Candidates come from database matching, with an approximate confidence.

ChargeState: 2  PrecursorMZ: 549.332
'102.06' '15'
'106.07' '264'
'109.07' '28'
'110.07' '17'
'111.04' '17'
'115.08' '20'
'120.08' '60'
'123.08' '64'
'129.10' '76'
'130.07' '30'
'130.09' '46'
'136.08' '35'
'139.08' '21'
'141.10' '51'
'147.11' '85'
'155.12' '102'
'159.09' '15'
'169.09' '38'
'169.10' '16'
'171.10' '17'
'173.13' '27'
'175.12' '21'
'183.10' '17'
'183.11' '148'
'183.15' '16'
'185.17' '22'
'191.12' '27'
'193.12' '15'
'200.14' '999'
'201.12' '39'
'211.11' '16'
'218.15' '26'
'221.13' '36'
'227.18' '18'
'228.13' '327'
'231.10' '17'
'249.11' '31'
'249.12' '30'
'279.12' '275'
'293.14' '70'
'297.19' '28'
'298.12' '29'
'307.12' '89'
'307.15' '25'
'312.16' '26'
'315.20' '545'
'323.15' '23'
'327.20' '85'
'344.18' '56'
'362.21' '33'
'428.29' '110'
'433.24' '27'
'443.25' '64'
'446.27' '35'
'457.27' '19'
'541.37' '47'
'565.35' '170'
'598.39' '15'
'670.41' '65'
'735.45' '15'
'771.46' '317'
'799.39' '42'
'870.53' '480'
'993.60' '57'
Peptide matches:
- NIVTEILPAK	0.99
Modifications: none; Formula: C50H88N12O15; Theoretical neutral mass: 1096.6492 Da; Cleavages seen: 8 of 9; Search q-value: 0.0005
Fragment ions: 147.11: y1, 218.15: y2, 315.20: y3, 428.29: y4, 541.37: y5, 670.41: y6, 771.46: y7, 870.53: y8, 228.13: b2, 327.20: b3, 129.10: y1-H2O, 130.09: y1-NH3, 201.12: y2-NH3, 297.19: y3-H2O, 211.11: b2-NH3, 200.14: a2, 141.10: PA-CO internal, 169.10: PA internal, 227.18: IL internal, 231.10: TE internal, 344.18: TEI internal, 443.25: IVTE internal, 457.27: TEIL internal, 102.06: Imm-E

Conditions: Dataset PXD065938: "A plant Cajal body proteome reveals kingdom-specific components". Species sampled: Nicotiana benthamiana. Sample details: material: leaf; extract: streptavidin-enriched biotinylated proteins; treatment: biotin labelling; method: Q Exactive HF, top7; pooled peak list. Protein cleavage by trypsin. Processing: isotope clusters collapsed and converted to charge 1; other peaks left as measured.